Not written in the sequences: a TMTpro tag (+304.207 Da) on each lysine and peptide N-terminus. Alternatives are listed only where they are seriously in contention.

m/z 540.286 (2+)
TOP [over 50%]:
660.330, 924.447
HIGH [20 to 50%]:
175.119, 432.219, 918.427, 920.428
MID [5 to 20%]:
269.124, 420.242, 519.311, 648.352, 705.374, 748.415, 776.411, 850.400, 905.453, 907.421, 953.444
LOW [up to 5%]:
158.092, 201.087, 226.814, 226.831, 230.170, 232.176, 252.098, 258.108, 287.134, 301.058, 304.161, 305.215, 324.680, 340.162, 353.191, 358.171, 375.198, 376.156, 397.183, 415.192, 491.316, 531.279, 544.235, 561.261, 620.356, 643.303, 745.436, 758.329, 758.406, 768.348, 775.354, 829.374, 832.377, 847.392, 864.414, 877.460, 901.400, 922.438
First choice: DVEGAER
Est. probability: 99%
Modifications: only the fixed ones | Formula: C38[13C]7H75N11[15N]2O17 | Monoisotopic mass: 1078.5579 Da | Cleavages seen: 6 of 6 | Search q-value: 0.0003 | Order taken from the database: none
Matched peaks: {"158.092": "y1-NH3", "175.119": "y1", "201.087": "internal AE", "258.108": "internal EGA", "287.134": "y2-NH3", "304.161": "y2", "305.215": "intact tag", "358.171": "y3-NH3", "375.198": "y3", "415.192": "y4-NH3", "420.242": "b1", "432.219": "y4", "491.316": "a2", "519.311": "b2", "531.279": "prec-H2O++", "544.235": "y5-NH3", "561.261": "y5", "620.356": "a3", "643.303": "y6-NH3", "648.352": "b3", "660.330": "y6", "705.374": "b4", "748.415": "a5", "758.406": "b5-H2O", "776.411": "b5", "877.460": "a6", "905.453": "b6"}

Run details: The proteins were cleaved with trypsin. The peptides were measured on Orbitrap Fusion Lumos.